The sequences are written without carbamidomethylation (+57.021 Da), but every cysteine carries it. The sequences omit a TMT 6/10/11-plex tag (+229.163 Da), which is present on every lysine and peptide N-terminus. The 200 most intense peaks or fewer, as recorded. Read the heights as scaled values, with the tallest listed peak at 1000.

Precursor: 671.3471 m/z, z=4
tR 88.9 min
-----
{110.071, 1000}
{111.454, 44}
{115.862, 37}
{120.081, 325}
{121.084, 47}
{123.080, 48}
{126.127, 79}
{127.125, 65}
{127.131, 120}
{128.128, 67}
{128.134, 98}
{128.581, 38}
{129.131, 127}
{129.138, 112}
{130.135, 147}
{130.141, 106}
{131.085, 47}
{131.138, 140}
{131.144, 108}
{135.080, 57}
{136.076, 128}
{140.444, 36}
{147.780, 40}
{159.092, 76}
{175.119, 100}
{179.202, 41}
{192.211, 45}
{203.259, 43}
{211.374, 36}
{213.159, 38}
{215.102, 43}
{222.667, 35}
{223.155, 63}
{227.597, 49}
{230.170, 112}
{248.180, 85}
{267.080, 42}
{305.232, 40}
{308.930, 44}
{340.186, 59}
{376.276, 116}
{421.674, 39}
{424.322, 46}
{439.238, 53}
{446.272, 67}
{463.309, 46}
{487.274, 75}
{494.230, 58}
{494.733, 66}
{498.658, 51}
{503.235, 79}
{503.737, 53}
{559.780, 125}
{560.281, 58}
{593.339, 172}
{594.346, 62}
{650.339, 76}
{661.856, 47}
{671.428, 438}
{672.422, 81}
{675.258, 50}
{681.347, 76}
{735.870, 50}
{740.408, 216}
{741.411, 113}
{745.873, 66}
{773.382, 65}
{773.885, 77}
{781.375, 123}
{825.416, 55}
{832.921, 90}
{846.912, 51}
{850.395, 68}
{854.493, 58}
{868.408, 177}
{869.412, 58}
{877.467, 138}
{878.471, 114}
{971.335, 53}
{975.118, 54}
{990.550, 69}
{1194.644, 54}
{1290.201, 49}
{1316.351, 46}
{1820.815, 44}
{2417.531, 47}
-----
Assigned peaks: y1 +R (175.119), y4 +VTA (446.272), y5 +F (593.339), y6 +F (740.408), y7 +H (877.467), y7++ (439.238), y8 +L (990.550), y10 +GF (1194.644), y11++ +Q (661.856), b3 +AGE (487.274), b4 +Y (650.339), b5 +M (781.375), b6 +S (868.408), b7++ +H (503.235), b8++ +L (559.780), b12++ (773.382), b13++ +F (846.912), b6-H2O (850.395), b7-H2O++ (494.230), b11-H2O++ (735.870), Imm-H (110.071), Imm-F (120.081), Imm-Y (136.076), intact tag (230.170), reporter ion (126.127), reporter ion (127.125), reporter ion (127.131), reporter ion (128.128), reporter ion (128.134), reporter ion (129.131), reporter ion (129.138), reporter ion (130.135), reporter ion (130.141), reporter ion (131.138), reporter ion (131.144), Imm-F M+1 (121.084), b7-H2O++ M+1 (494.733), b7++ M+1 (503.737), b8++ M+1 (560.281), y5 M+1 (594.346), y6 M+1 (741.411), b12++ M+1 (773.885), b6 M+1 (869.412), y7 M+1 (878.471)
Assignment: AGEYMSHLLEQGFLHFFVTAR (0.99)
Calculated monoisotopic mass: 2681.3627 Da | Mass error: -1.3 ppm | Backbone bonds with an ion: 15 of 20 | Protein match: Coagulation factor XIII A chain (F13a1, Q8BH61) | Location: 592-612 | Organism: Mus musculus | Precursor neutral mass: 2681.359 Da | Order taken from the database: A1-E3, L9-E10, V18-A20

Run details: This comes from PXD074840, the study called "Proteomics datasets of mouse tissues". Sample from Mus musculus. Experimental condition: strain: C57BL/6N; sex: male and female mixed in TMT set. Proteins were cut into peptides with trypsin. The instrument was Orbitrap Exploris 240, and the fragmentation method was HCD.